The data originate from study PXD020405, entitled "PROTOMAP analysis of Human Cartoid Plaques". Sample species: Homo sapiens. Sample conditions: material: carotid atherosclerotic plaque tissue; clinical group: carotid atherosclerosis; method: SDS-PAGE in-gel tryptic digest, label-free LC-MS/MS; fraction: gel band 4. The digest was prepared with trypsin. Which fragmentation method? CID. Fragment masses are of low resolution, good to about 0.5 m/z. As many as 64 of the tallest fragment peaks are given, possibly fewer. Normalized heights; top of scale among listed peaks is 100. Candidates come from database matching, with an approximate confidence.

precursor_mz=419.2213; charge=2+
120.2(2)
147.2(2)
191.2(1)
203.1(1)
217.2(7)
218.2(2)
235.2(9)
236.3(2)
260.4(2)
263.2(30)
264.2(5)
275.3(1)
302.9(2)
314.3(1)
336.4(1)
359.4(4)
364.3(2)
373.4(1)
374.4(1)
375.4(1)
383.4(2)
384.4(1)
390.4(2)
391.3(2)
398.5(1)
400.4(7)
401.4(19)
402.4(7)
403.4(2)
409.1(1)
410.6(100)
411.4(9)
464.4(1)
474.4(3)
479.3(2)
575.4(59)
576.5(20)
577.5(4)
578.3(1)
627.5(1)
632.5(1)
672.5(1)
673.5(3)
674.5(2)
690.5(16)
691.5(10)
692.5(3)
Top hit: SFEAE(me)LK
Assignment confidence: low, 40%
Close rivals: FSDLDLK [very low, 35%]; none of these [very low, 25%]
More than one sequence is compatible with the scan.
Observed mass: 836.428 Da
Annotation, assuming the first: 474.4 -> y4, 235.2 -> b2, 217.2 -> b2-H2O, 673.5 -> b6-H2O, 410.6 -> prec-H2O 2+, 120.2 -> immonium F